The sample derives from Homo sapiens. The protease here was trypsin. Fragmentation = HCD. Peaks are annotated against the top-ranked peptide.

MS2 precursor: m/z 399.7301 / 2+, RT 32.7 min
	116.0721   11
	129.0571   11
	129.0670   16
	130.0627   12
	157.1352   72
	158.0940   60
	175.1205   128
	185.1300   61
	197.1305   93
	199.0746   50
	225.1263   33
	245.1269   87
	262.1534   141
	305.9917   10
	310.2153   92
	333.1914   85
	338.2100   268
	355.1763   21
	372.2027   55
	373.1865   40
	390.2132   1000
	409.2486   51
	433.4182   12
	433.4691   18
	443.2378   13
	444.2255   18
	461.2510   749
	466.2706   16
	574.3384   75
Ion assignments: 175.1205 y(1); 262.1534 y(2); 333.1914 y(3); 390.2132 y(4); 461.2510 y(5); 574.3384 y(6); 225.1263 b(2); 338.2100 b(3); 409.2486 b(4); 466.2706 b(5); 158.0940 y(1)-NH3; 245.1269 y(2)-NH3; 372.2027 y(4)-H2O; 373.1865 y(4)-NH3; 443.2378 y(5)-H2O; 444.2255 y(5)-NH3; 197.1305 a(2); 310.2153 a(3); 129.0670 int. AG; 157.1352 int. LA-CO; 185.1300 int. LA
Putative IDs:
* (pyro)-QLLAGASR, probability 99%
Modified residues: cyclisation to pyroglutamate on the N-terminus
Molecular formula: C34H59N11O11
Precursor error: +7.6 ppm
Share of listed intensity explained: 96%
Source protein: t-SNARE domain-containing protein 1 (TSNARE1, Q96NA8)
Location: 473-480
Measured neutral mass: 797.446 Da
Residues whose order the peaks leave open: Q1-L2